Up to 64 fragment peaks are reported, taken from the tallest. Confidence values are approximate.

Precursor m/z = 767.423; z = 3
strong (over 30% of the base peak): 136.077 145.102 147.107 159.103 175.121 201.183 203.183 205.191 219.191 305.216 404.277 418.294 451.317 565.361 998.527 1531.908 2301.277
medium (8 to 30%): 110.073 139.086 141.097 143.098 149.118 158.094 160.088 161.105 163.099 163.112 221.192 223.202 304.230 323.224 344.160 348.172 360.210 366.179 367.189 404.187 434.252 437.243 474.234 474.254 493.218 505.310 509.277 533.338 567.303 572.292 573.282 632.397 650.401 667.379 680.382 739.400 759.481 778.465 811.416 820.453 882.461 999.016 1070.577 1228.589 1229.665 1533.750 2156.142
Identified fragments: {"451.317": "y1+ +K[+304.2054]", "418.294": "b1+ +[+304.2054]-L", "565.361": "b2+ +F", "680.382": "b3+ +D", "882.461": "b5+ +DS", "136.077": "immonium Y"}
Candidate: [+304.2054]-LFDDSK[+304.2054]EEYNK[+304.2054]
Probability: 0.99
Mods: an iTRAQ 8-plex tag on the N-terminus, an iTRAQ 8-plex tag on K6 and an iTRAQ 8-plex tag on K11
Formula: C82[13C]21H162N23[15N]3O32
Monoisotopic mass: 2299.2464 Da
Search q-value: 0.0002
Protein: Plasma membrane-associated cation-binding protein (Ahy_B04g070361, A0A444ZGE9)
Location: 32-42

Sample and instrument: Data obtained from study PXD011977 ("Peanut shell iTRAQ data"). In terms of species, the sample is from Arachis hypogaea. Recorded for this sample: run type: fraction series; material: shell; extract: high-pH reversed-phase peptide fraction; itraq channels: mixed treatment conditions. Peptides were generated by digestion with trypsin. Acquisition instrument: TripleTOF 5600.